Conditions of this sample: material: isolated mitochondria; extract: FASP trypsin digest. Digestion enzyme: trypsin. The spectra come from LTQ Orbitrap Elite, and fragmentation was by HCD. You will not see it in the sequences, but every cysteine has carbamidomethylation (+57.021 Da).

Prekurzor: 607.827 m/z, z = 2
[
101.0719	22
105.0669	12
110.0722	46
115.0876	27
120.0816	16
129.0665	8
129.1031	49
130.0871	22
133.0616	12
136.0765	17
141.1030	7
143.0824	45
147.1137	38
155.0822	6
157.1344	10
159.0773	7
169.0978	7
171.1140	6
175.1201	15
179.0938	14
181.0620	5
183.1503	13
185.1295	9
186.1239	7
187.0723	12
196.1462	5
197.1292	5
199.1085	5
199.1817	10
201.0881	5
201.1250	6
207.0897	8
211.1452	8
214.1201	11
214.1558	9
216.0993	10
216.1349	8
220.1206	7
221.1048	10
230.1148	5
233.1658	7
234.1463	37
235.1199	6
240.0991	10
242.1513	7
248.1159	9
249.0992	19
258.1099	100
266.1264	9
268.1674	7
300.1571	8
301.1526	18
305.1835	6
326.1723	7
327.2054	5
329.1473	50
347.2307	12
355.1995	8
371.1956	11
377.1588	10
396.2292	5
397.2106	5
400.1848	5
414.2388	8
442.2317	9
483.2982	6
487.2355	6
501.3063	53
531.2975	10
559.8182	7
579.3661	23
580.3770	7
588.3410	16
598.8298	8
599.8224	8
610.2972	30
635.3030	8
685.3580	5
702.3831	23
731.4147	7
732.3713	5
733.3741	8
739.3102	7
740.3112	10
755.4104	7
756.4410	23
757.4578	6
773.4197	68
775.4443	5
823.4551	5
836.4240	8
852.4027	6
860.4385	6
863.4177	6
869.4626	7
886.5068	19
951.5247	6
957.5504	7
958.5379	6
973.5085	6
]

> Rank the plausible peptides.
AADAIANSPGLSK
Certainty: 99%
Alternative assignments: none

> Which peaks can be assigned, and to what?
y1+ (147.1137), y2+ (234.1463), y3+ (347.2307), y5+ (501.3063), y6+ (588.3410), y7+ (702.3831), y8+ (773.4197), y9+ (886.5068), y10+ (957.5504), b2+ (143.0824), b3+ (258.1099), b4+ (329.1473), b5+ (442.2317), y1-H2O+ (129.1031), y1-NH3+ (130.0871), y2-H2O+ (216.1349), y5-H2O+ (483.2982), y7-NH3+ (685.3580), y8-H2O+ (755.4104), b3-H2O+ (240.0991), a2+ (115.0876), a3+ (230.1148), a4+ (301.1526), a5+ (414.2388), internal-PG (155.0822), internal-AI-CO (157.1344), internal-AD-CO (159.0773), internal-GL (171.1140), internal-AI (185.1295), internal-AD (187.0723), internal-LS (201.1250), internal-PGL (268.1674), internal-DAI (300.1571), internal-SPGL (355.1995), internal-ADAI (371.1956)

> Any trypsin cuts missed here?
None were missed.